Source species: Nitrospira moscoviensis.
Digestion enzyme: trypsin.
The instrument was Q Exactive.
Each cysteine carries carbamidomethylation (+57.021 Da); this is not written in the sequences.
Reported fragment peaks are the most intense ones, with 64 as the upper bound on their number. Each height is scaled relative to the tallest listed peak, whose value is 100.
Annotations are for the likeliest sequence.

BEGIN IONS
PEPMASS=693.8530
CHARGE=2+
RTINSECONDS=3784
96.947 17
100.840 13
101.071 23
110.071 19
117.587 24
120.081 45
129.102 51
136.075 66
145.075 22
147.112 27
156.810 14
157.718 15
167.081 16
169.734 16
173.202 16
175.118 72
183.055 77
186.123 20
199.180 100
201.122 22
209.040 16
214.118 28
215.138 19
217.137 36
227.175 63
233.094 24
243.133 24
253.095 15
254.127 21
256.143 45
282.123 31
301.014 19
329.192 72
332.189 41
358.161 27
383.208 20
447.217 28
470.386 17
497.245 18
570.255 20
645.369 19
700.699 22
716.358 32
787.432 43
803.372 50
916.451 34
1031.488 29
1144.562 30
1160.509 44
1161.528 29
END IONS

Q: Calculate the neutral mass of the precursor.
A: The m/z less the proton mass (1.00728), all multiplied by 2, is 1385.691 Da.

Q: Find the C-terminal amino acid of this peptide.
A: R = arginine.

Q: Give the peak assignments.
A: 199.180 = a2, 175.118 = y1, 329.192 = y3, 227.175 = b2, 803.372 = y7, 916.451 = y8, 716.358 = y6, 1031.488 = y9, 358.161 = internal LED

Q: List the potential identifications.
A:
1) LLEDLSCNLPGR, probability 0.99

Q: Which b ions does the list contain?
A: b2.

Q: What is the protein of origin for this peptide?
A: Dihydrofolate synthase/folylpolyglutamate synthase (folC, A0A0K2GAG2), residues 240 to 251.

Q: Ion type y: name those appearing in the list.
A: y1, y3, y6, y7, y8 and y9.